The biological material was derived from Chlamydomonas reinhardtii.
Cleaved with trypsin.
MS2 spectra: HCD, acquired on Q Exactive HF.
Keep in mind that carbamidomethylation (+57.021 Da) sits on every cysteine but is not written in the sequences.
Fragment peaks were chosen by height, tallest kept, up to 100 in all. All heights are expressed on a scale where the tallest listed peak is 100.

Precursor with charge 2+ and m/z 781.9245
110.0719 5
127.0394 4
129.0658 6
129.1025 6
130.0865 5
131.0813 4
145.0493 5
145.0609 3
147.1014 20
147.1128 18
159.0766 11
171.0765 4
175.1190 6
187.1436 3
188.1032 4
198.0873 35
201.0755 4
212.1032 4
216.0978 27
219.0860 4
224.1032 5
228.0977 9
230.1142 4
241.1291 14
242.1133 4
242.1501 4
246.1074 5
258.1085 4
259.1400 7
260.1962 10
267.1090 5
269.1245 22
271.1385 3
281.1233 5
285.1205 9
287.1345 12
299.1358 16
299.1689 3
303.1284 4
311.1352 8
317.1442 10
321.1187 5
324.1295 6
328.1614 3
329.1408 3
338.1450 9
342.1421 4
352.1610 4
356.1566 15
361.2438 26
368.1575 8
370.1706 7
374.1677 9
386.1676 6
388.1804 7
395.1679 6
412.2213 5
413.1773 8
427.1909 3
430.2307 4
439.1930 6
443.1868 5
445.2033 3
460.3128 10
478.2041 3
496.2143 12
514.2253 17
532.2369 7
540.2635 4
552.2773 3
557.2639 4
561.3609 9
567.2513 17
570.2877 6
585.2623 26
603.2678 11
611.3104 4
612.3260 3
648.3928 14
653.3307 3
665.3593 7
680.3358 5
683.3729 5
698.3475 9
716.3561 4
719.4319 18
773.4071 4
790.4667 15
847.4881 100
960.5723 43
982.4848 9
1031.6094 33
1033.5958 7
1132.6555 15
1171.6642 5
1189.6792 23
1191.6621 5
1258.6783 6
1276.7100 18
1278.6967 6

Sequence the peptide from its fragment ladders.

A neutral mass of 1561.834 Da follows from the precursor at m/z 781.9245 with charge 2+.

y fragments, read from the C-terminus, starting with one water and one proton (19.018):
y1 147.1128: +128.0950 = K
y2 260.1962: +113.0834 = L/I
y3 361.2438: +101.0476 = T
y4 460.3128: +99.0690 = V
y5 561.3609: +101.0481 = T
y6 648.3928: +87.0319 = S
y7 719.4319: +71.0391 = A
y8 790.4667: +71.0348 = A
y9 847.4881: +57.0214 = G
y10 960.5723: +113.0842 = L/I
y11 1031.6094: +71.0371 = A
y12 1132.6555: +101.0461 = T
y13 1189.6792: +57.0237 = G
y14 1276.7100: +87.0308 = S
Remainder from the last y ion to MH+: 286.13 = a gap (residues unknown)

We read the b series from the N-terminus, starting from a proton (1.007):
b? 129.0658: +128.0585 = possibly Q, or A + G
b? 216.0978: +87.0320 = S
b? 287.1345: +71.0367 = A
b? 374.1677: +87.0332 = S
b? 532.2369: +158.0692 = possibly A + S, or G + T
b? 603.2678: +71.0309 = A
b? 716.3561: +113.0883 = L/I

From these steps alone: [128.0585]SASGTALGAASTVTLK. L stands for leucine or isoleucine, which have the same mass.

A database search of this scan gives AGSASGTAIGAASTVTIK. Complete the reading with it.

128.0585 Da is AG, whose residues add up to 128.059.
Total: 1561.831 Da calculated, 1561.834 Da from the precursor.

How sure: 0.99
What each peak is:
- 147.1128: y1
- 260.1962: y2
- 361.2438: y3
- 460.3128: y4
- 561.3609: y5
- 648.3928: y6
- 719.4319: y7
- 790.4667: y8
- 847.4881: y9
- 960.5723: y10
- 1031.6094: y11
- 1132.6555: y12
- 1189.6792: y13
- 1276.7100: y14
- 129.0658: b2
- 216.0978: b3
- 287.1345: b4
- 374.1677: b5
- 532.2369: b7
- 603.2678: b8
- 716.3561: b9
- 129.1025: y1-H2O
- 130.0865: y1-NH3
- 1171.6642: y13-H2O
- 198.0873: b3-H2O
- 269.1245: b4-H2O
- 356.1566: b5-H2O
- 413.1773: b6-H2O
- 514.2253: b7-H2O
- 585.2623: b8-H2O
- 698.3475: b9-H2O
- 188.1032: a3
- 259.1400: a4
- 773.4071: prec-NH3++
- 131.0813: internal SA-CO
- 145.0609: internal GS
- 159.0766: internal SA
- 212.1032: internal GTA-H2O
- 228.0977: internal SAS-H2O
- 230.1142: internal GTA
- 242.1501: internal AIG
- 246.1074: internal SAS
- 303.1284: internal GSAS
- 317.1442: internal ASGT